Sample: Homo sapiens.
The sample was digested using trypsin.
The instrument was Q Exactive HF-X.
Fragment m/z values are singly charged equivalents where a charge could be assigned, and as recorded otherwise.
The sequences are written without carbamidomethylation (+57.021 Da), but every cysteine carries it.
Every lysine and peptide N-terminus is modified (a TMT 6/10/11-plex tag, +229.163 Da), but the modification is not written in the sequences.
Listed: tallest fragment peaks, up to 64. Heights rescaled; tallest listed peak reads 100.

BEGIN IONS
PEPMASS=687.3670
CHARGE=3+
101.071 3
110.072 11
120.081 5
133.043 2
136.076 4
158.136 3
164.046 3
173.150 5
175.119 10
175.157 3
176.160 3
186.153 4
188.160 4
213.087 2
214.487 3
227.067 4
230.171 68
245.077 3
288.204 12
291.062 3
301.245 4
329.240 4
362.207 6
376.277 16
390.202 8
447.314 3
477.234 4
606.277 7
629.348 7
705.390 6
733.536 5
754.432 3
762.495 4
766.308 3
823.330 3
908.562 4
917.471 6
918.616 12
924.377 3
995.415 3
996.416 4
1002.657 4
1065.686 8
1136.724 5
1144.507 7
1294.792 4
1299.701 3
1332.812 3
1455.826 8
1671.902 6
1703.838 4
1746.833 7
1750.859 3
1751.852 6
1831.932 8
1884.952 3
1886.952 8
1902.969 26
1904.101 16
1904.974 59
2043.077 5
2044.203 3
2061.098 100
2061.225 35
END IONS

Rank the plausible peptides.
CSECGTAFGQKK
Estimated confidence: 99%

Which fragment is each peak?
376.277 -> y1 +K | 733.536 -> y2 +K | 918.616 -> y4 +GQ | 1065.686 -> y5 +F | 1136.724 -> y6 +A | 1294.792 -> y8 +GT | 390.202 -> b1 +C | 477.234 -> b2 +S | 606.277 -> b3 +E | 766.308 -> b4 +C | 823.330 -> b5 +G | 924.377 -> b6 +T | 995.415 -> b7 +A | 362.207 -> a1 | 101.071 -> Imm-Q | 120.081 -> Imm-F | 133.043 -> Imm-C(cam) | 230.171 -> cleaved tag

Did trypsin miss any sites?
n = 1; after K11.

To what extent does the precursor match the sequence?
Expected m/z 687.3672; deviation -0.4 ppm.

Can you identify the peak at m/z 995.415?
What appears at m/z 995.415 is b7, namely the first 7 residues (CSECGTA), charge 1+.